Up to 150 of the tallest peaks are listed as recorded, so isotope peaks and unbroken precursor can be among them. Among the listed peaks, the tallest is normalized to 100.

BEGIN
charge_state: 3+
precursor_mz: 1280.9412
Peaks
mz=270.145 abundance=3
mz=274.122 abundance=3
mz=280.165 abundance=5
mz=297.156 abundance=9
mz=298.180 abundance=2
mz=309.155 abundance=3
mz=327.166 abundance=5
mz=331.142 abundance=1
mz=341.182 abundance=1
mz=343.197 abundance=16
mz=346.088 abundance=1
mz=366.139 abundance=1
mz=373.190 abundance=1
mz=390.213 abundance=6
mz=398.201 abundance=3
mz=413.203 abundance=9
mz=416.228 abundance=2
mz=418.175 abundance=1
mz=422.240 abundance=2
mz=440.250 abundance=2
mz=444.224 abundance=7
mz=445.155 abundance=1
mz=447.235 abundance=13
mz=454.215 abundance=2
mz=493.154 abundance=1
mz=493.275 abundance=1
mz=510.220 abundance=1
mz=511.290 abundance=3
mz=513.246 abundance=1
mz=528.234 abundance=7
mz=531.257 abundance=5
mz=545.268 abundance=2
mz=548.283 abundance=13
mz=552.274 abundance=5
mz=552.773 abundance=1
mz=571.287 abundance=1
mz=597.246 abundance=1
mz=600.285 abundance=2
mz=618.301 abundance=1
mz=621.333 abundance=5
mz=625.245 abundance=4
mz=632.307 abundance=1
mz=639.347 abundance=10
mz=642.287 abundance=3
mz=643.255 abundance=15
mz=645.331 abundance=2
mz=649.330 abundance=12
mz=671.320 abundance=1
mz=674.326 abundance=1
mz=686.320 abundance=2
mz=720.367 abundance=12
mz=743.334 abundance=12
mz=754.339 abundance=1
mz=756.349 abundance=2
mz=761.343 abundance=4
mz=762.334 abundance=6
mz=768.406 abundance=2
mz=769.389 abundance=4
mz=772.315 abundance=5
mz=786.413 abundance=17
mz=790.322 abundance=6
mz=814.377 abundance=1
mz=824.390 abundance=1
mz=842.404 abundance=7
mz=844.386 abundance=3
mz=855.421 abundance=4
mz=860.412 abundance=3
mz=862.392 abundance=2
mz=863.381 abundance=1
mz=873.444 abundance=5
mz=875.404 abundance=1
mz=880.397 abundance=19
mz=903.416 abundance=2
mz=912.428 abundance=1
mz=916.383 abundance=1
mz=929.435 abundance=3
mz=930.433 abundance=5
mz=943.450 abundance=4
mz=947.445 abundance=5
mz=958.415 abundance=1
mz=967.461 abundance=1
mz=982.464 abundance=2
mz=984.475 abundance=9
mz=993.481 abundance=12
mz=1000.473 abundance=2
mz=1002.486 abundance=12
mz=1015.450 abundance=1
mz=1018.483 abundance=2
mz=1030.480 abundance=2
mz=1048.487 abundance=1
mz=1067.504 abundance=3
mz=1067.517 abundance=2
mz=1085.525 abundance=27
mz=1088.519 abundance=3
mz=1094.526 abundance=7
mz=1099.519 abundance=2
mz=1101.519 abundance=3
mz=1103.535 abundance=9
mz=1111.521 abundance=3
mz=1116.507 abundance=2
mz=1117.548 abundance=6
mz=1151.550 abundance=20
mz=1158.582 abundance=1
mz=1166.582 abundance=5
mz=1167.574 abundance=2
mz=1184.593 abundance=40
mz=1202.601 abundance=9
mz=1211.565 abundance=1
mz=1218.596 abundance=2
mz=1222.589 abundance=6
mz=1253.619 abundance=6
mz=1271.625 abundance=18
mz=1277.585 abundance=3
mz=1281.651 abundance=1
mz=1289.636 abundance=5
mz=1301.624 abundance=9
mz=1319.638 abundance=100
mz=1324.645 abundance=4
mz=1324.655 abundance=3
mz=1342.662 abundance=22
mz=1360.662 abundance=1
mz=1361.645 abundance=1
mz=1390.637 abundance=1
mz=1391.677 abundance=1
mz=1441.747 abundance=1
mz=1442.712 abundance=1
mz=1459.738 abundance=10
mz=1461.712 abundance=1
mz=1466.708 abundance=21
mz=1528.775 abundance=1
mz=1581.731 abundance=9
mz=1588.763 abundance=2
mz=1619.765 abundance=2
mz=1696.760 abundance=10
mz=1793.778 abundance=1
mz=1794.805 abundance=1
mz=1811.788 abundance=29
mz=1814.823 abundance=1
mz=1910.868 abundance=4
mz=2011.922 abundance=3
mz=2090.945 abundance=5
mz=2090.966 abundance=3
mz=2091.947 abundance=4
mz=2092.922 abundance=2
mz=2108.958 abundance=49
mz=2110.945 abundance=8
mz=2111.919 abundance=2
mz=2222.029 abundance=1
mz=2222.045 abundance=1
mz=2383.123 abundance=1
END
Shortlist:
1. [+57.0215]-LATPAQFSETVSAVC[+57.0215]LPTVDDDFPAGTLC[+57.0215]ATTGWGK	moderate, 65%
Measured neutral mass: 3839.802 Da
Fragment matches: 390.213 is y3; 447.235 is y4; 548.283 is y5; 649.330 is y6; 720.367 is y7; 880.397 is y8; 993.481 is y9; 1094.526 is y10; 1151.550 is y11; 1222.589 is y12; 1319.638 is y13; 1466.708 is y14; 1581.731 is y15; 1696.760 is y16; 1811.788 is y17; 1910.868 is y18; 2108.958 is y20; 2222.045 is y21; 1111.521 is y21++; 343.197 is b3; 440.250 is b4; 511.290 is b5; 639.347 is b6; 786.413 is b7; 873.444 is b8; 1002.486 is b9; 1103.535 is b10; 1202.601 is b11; 1289.636 is b12; 1360.662 is b13; 1459.738 is b14; 1619.765 is b15; 373.190 is y3-NH3; 531.257 is y5-NH3; 632.307 is y6-NH3; 862.392 is y8-H2O; 1301.624 is y13-H2O; 1793.778 is y17-H2O; 2090.945 is y20-H2O; 422.240 is b4-H2O; 493.275 is b5-H2O; 621.333 is b6-H2O; 768.406 is b7-H2O; 769.389 is b7-NH3; 984.475 is b9-H2O; 1085.525 is b10-H2O; 1184.593 is b11-H2O; 1271.625 is b12-H2O; 1342.662 is b13-H2O; 1442.712 is b14-NH3; 270.145 is internal ATP; 274.122 is internal C[+57.0215]L; 297.156 is internal PAQ; 327.166 is internal PAGT; 331.142 is internal AVC[+57.0215]; 341.182 is internal ATPA; 346.088 is internal DDD; 398.201 is internal TPAQ; 413.203 is internal PTVD; 418.175 is internal SAVC[+57.0215]; 444.224 is internal PAQF; 445.155 is internal VDDD; 493.154 is internal DDDF; 643.255 is internal PTVDDD; 2091.947 is y20-H2O iso1

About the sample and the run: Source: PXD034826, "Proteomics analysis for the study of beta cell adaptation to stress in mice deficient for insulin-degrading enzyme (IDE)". Sample origin: Mus musculus. The sample: strain: NOD; material: pancreatic islets. The sample was digested using trypsin. Instrument for these spectra: timsTOF. The peak lists were processed by MaxQuant, which moves fragments of known charge to their 1+ m/z.